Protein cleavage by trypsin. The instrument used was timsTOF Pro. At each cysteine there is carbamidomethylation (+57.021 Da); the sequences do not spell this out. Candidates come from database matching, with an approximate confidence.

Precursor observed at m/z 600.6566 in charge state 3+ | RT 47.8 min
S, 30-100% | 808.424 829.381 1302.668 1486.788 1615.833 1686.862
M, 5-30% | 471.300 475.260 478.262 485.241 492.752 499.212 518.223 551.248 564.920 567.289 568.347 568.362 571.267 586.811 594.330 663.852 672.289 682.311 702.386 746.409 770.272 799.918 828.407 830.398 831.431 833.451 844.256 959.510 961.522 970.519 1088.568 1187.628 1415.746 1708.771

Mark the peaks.
1686.862: y15, 1615.833: y14, 1486.788: y13, 1302.668: y11, 808.424: y14^2, 1415.746: y12, 702.386: y6, 1187.628: y10, 475.260: y4, 1088.568: y9, 959.510: y8, 799.918: y14-NH3^2, 831.431: y7, 594.330: y10^2

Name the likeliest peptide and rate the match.
IAEALDVEKENINSVR 0.99

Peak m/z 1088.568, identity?
The annotation at m/z 1088.568 is y9, which stands for the last 9 residues (EKENINSVR), charge 1+.